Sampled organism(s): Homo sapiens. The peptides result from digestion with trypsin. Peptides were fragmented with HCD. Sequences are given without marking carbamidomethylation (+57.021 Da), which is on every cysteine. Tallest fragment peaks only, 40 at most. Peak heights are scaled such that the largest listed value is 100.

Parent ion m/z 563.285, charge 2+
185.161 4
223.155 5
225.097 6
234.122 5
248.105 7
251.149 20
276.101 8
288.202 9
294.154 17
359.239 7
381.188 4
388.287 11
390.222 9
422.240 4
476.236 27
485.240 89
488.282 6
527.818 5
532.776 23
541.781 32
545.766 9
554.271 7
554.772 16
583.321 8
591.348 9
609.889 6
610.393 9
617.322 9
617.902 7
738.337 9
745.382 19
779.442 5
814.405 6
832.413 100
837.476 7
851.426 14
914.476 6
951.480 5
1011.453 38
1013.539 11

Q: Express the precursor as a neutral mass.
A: In daltons, 1124.555, from (m/z − 1.00728) × 2.

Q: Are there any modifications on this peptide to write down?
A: Yes, the peptide has carbamylation on the N-terminus.

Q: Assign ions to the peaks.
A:
225.097 HS internal
288.202 y2
294.154 b2
359.239 y3
381.188 b3
485.240 y8(2+)
488.282 y4
554.772 prec-NH3(2+)
617.322 y5
745.382 y6
814.405 y7-H2O
832.413 y7

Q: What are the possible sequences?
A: [Carbamyl]-IHSQEEALR
Probability: 0.99
Other possibilities: n/a

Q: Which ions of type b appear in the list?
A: b2 and b3.

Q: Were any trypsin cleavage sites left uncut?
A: Missed sites: 0.